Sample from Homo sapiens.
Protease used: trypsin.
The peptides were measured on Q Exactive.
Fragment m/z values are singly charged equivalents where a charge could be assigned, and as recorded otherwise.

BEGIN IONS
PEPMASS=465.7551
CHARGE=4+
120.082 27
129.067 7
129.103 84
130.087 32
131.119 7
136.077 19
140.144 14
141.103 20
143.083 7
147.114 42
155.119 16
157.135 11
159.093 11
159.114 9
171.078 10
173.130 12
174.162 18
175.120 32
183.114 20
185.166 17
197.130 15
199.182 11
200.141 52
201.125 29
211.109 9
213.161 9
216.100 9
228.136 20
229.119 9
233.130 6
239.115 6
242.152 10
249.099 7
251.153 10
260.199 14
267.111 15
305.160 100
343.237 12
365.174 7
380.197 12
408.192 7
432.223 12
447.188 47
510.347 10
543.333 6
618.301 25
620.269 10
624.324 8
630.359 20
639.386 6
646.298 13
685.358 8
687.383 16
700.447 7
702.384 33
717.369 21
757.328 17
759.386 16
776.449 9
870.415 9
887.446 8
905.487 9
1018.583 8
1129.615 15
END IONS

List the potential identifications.
* NLNTSALQLEHEHLIK: very high, 99%

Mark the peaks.
147.114	y1
260.199	y2
510.347	y4
639.386	y5
776.449	y6
905.487	y7
1018.583	y8
630.359	y10²⁺
228.136	b2
129.103	y1-H2O
130.087	y1-NH3
1129.615	y9-NH3
211.109	b2-NH3
200.141	a2
380.197	internal LEH

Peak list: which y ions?
y1, y2, y4, y5, y6, y7, y8 and y10.

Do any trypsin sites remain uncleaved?
Count: 0.

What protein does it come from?
Thyroid receptor-interacting protein 11 (TRIP11, Q15643), residues 751 to 766.

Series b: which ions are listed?
b2.